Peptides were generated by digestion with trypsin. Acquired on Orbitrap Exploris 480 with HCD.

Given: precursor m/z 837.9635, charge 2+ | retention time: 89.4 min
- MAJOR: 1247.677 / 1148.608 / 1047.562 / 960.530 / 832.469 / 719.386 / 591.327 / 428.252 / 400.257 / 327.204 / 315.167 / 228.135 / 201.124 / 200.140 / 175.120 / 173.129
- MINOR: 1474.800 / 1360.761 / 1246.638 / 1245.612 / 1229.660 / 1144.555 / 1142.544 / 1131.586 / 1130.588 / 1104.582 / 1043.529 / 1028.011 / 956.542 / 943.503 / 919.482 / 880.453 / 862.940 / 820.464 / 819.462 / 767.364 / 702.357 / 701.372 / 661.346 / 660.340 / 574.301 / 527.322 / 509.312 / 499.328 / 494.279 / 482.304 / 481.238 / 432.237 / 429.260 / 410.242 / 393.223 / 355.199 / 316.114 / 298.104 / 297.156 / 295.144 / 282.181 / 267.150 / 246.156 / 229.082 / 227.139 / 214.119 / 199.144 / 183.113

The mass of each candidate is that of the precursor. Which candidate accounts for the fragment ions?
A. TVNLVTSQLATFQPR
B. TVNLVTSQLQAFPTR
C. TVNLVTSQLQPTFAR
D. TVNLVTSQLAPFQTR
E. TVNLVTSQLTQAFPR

C, that is, TVNLVTSQLQPTFAR. Matched fragment ions of the b and y series: 14 for A, 15 for B, 17 for C, 14 for D and 14 for E.

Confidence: very strong, 99%
Fragment ions:
- a2, 173.129
- y1, 175.120
- b2-H2O, 183.113
- internal NL-CO, 200.140
- b2, 201.124
- internal VN, 214.119
- internal NL, 228.135
- y2, 246.156
- b3-H2O, 297.156
- b3, 315.167
- internal VNL, 327.204
- y3, 393.223
- a4, 400.257
- b4-H2O, 410.242
- b4, 428.252
- a5, 499.328
- b5-H2O, 509.312
- b5, 527.322
- y5-NH3, 574.301
- y5, 591.327
- y6-H2O, 701.372
- y6-NH3, 702.357
- y6, 719.386
- y7, 832.469
- y8-NH3, 943.503
- b9, 956.542
- y8, 960.530
- y9, 1047.562
- y10-H2O, 1130.588
- y10-NH3, 1131.586
- y10, 1148.608
- y11-H2O, 1229.660
- y11, 1247.677
- y12, 1360.761
- y13, 1474.800